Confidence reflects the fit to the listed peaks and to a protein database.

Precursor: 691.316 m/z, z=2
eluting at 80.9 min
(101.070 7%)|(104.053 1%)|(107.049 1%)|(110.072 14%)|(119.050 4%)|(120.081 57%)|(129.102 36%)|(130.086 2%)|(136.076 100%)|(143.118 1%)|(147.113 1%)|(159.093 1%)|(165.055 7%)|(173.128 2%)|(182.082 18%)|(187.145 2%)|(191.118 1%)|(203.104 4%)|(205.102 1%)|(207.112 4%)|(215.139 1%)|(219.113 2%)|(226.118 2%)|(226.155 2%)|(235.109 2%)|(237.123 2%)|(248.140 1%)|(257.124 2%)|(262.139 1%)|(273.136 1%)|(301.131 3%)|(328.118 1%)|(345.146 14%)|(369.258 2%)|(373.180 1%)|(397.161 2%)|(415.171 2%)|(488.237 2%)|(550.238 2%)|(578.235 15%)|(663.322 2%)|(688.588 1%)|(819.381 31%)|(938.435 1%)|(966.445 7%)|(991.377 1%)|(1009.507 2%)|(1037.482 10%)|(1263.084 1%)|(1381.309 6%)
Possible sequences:
#1 HYNYLQFAYY 0.99
PTMs: none
Chemical formula: C69H84N14O17
Monoisotopic mass: 1380.6139 Da
Bond coverage: 7 of 9
Protein match: Prolyl 3-hydroxylase 1 (P3H1, Q32P28)
Order not shown by the fragments: H1-Y2, L5-Q6
Marked peaks:
101.070 imm(Q)
110.072 imm(H)
120.081 imm(F)
136.076 imm(Y)
182.082 y(1)
191.118 int(FA-CO)
207.112 int(AY-CO)
219.113 int(FA)
235.109 int(AY)
273.136 a(2)
301.131 b(2)
345.146 y(2)
397.161 b(3)-H2O
415.171 b(3)
550.238 a(4)
578.235 b(4)
819.381 b(6)
966.445 b(7)
1037.482 b(8)

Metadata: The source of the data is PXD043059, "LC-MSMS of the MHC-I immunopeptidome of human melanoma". The sample derives from Homo sapiens. Conditions of this sample: extract: MHC class I immunoprecipitated peptides. Enzyme field: none; sample not digested. Measured on orbitrap.